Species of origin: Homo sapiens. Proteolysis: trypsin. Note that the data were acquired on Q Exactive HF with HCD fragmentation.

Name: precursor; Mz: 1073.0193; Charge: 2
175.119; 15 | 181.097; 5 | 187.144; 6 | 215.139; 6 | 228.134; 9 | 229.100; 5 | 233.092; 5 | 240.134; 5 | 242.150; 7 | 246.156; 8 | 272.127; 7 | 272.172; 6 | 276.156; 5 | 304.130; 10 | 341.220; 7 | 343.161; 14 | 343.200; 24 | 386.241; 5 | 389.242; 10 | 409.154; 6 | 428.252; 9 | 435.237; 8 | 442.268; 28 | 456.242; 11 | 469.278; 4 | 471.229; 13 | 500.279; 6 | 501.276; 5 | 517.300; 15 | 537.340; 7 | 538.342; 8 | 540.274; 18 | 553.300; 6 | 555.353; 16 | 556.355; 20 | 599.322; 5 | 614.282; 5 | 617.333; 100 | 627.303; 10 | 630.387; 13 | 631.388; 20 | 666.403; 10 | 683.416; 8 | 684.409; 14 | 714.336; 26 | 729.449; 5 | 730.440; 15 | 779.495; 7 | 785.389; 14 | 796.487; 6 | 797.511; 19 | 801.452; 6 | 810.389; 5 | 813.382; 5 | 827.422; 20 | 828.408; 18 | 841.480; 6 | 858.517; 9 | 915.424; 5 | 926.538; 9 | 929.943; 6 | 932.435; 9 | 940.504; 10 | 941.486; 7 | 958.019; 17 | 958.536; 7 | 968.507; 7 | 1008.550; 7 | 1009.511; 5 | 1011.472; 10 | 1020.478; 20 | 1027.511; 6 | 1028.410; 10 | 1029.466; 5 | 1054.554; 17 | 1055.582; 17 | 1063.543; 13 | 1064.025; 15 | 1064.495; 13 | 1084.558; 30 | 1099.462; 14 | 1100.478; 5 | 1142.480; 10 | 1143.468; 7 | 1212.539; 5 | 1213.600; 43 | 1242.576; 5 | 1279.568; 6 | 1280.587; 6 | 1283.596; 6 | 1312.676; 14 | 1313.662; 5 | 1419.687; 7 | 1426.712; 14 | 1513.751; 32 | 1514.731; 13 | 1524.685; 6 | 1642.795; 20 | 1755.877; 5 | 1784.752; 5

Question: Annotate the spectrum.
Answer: 175.119 y1 +R | 540.274 y4 +PHM | 627.303 y5 +S | 714.336 y6 +S | 827.422 y7 +I | 940.504 y8 +I | 1084.558 y10 +GS | 1213.600 y11 +E | 1312.676 y12 +V | 1426.712 y13 +N | 1513.751 y14 +S | 1642.795 y15 +E | 1755.877 y16 +L | 932.435 b10 | 810.389 y7-NH3 | 813.382 y15-NH3++ | 614.282 b7-H2O | 1100.478 b12-H2O | 1064.025 precursor-H2O++ | 1064.495 precursor-NH3++ | 272.127 int SSP | 343.161 int NVE

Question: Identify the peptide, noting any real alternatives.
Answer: SSAGSLESNVEGSIISSPHMR (confidence 0.99)

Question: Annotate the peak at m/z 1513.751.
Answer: m/z 1513.751 is assigned as y14, that is, the last 14 residues (SNVEGSIISSPHMR), charge 1+.

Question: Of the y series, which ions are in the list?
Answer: y1, y4, y5, y6, y7, y8, y10, y11, y12, y13, y14, y15 and y16.